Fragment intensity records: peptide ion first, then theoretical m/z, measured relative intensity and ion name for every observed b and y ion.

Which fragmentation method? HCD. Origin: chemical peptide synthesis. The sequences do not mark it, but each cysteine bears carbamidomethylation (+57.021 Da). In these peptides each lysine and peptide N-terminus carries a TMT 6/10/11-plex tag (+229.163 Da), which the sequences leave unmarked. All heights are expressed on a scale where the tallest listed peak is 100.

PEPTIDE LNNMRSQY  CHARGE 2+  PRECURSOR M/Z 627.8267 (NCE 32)
(571.340 100%) = b3
(912.399 85%) = y7
(537.290 77%) = b7++
(429.745 75%) = b5++
(702.381 50%) = b4
(457.297 39%) = b2
(343.254 38%) = b1
(473.261 31%) = b6++
(182.081 30%) = y1
(798.356 27%) = y6
(684.313 23%) = y5
(310.140 16%) = y2

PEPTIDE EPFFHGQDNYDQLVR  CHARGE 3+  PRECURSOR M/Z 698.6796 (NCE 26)
(750.402 100%) = b4
(444.234 85%) = b5++
(790.354 78%) = b11++
(1207.570 73%) = y10
(594.288 68%) = b8++
(536.774 49%) = b7++
(515.330 45%) = y4
(672.818 45%) = y11++
(472.745 40%) = b6++
(175.119 35%) = y1
(1022.490 33%) = y8
(907.463 31%) = y7
(603.334 29%) = b3
(651.309 21%) = b9++
(1150.549 21%) = y9
(868.413 20%) = y14++
(910.926 20%) = b13++
(887.461 19%) = b5
(359.213 17%) = b1
(630.357 17%) = y5
(732.841 16%) = b10++
(960.460 16%) = b14++
(793.420 15%) = y6
(854.384 14%) = b12++
(274.187 9%) = y2
(604.289 5%) = y10++
(746.352 5%) = y12++
(387.271 3%) = y3

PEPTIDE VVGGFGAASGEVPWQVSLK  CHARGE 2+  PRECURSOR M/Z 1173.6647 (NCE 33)
(1086.651 100%) = y7
(576.392 66%) = y3
(376.276 60%) = y1
(1260.679 60%) = b12
(329.239 59%) = b1
(428.307 46%) = b2
(1161.610 42%) = b11
(675.460 27%) = y4
(817.477 26%) = b7
(888.514 26%) = b8
(489.360 25%) = y2
(689.418 24%) = b5
(485.328 18%) = b3
(542.350 17%) = b4
(803.519 16%) = y5
(746.440 15%) = b6
(975.546 14%) = b9
(1185.719 13%) = y8
(1371.783 8%) = y10
(1458.815 7%) = y11
(989.598 5%) = y6
(1032.568 5%) = b10
(1529.853 5%) = y12
(1657.911 5%) = y14
(1543.811 3%) = b14
(1671.869 3%) = b15
(1314.762 2%) = y9
(1600.890 2%) = y13
(1919.022 2%) = y17
(1009.549 1%) = y18++